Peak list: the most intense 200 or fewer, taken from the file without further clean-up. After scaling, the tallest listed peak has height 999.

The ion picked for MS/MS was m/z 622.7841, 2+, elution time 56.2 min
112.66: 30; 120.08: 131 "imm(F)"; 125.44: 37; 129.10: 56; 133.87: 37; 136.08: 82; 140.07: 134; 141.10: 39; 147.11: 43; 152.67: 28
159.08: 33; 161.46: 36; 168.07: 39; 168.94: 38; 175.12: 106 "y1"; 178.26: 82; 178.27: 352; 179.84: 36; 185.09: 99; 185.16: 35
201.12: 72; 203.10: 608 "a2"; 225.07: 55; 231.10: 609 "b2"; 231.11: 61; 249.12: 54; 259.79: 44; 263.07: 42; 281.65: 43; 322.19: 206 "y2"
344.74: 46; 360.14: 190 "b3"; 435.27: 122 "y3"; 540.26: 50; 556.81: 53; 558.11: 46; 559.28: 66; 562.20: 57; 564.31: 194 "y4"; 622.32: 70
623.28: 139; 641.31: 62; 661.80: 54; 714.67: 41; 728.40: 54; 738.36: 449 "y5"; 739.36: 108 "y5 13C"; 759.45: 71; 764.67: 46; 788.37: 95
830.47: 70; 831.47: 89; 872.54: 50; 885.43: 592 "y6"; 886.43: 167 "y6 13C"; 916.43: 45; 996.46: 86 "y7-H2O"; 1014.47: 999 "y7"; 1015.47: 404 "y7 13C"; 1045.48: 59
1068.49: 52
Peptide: TEEFC[Propionamide]EIFR (0.90)
Formula: C55H81N13O18S
Monoisotopic mass: 1243.5543 Da
Explained intensity: 63%
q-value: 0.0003

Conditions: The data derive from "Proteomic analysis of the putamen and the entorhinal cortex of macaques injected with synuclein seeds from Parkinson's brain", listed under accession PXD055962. Experimental condition: organism: Papio (baboon). Digestion was done with trypsin. The mass spectrometer used was Orbitrap Fusion Lumos, with HCD as the fragmentation method.